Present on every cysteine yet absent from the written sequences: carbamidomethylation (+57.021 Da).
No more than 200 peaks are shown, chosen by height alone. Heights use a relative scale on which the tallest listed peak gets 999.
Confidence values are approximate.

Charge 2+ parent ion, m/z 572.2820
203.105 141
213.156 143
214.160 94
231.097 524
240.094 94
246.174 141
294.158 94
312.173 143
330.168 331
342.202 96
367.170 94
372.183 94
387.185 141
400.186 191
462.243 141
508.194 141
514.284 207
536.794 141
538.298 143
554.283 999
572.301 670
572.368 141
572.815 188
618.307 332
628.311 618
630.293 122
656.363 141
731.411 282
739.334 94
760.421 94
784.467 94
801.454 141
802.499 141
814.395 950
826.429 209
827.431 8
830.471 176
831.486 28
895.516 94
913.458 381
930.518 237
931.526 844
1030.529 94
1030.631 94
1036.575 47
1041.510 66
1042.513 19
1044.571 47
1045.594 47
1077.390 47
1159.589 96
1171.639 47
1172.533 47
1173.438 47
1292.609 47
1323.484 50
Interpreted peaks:
* 628.311 = y(5)
* 814.395 = y(6)
* 913.458 = y(7)
* 231.097 = b(2)
* 330.168 = b(3)
* 630.293 = b(5)
* 400.186 = y(3)-NH3
* 203.105 = a(2)
Best candidate: TEVWNPNQR (near certain, 98%)
PTMs: none | Formula: C49H74N16O16 | Mass error: +2.3 ppm | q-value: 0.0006 | Taxon: Oncorhynchus mykiss | Precursor neutral mass: 1142.549 Da | Stretches of unproven order: T1-E2, P6-R9

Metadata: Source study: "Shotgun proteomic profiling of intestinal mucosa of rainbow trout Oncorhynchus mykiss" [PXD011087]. Sample origin: Oncorhynchus mykiss. Sample details: material: posterior intestinal mucosa; treatment: mock exposure (sterile tryptic soya broth); time: 3 days post exposure; extract: FASP tryptic digest. The digestion used trypsin. Spectra were acquired on TripleTOF 5600.